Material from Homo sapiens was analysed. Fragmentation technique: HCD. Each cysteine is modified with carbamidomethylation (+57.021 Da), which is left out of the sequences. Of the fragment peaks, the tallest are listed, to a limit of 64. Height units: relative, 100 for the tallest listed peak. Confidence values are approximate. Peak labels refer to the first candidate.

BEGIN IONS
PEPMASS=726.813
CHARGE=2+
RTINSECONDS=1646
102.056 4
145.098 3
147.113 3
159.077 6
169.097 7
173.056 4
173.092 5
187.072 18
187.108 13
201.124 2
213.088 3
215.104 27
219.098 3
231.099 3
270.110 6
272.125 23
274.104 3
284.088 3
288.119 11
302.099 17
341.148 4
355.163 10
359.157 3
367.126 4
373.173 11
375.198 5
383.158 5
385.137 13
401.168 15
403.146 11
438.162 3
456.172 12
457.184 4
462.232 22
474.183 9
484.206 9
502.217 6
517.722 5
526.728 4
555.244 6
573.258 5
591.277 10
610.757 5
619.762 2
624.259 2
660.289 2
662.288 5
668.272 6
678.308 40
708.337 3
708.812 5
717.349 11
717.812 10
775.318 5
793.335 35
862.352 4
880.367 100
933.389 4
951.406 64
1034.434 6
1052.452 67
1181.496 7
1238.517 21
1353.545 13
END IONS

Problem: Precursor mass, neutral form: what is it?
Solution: Subtract 1.00728 from the m/z and multiply the result by 2: 1451.611 Da.

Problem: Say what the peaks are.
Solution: 880.367 = y8, 1052.452 = y10, 951.406 = y9, 678.308 = y6, 793.335 = y7, 215.104 = b2, 272.125 = b3, 462.232 = y4, 1238.517 = y12, 187.072 = internal-GE, 302.099 = internal-DGE, 401.168 = b4, 1353.545 = y13, 187.108 = a2, 373.173 = a4, 288.119 = internal-GET, 403.146 = internal-DGET, 717.812 = p-H2O^2, 591.277 = y5, 484.206 = b5-H2O, 1181.496 = y11, 555.244 = b6-H2O, 502.217 = b5, 668.272 = y13-H2O^2, 270.110 = internal-GET-H2O, 1034.434 = y10-H2O, 159.077 = internal-AS, 173.092 = internal-TA, 610.757 = y12-H2O^2, 517.722 = y10-H2O^2, 375.198 = y3, 573.258 = b6, 383.158 = b4-H2O, 775.318 = b8, 102.056 = imm E, 526.728 = y10^2, 173.056 = internal-DG, 933.389 = y9-H2O, 862.352 = b9, 284.088 = internal-DGE-H2O, 213.088 = internal-ET-H2O, 231.099 = internal-ET, 219.098 = y2, 145.098 = internal-TA-CO, 274.104 = internal-ASD, 359.157 = internal-GETA, 660.289 = b7, 619.762 = y12^2

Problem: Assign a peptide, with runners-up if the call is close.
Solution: VDGETASDSESRAE
Probability correct: 0.99

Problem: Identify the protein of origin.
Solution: Phosphatidate cytidylyltransferase 2 (CDS2, O95674), residues 27 to 40.

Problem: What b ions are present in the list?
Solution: b2, b3, b4, b5, b6, b7, b8 and b9.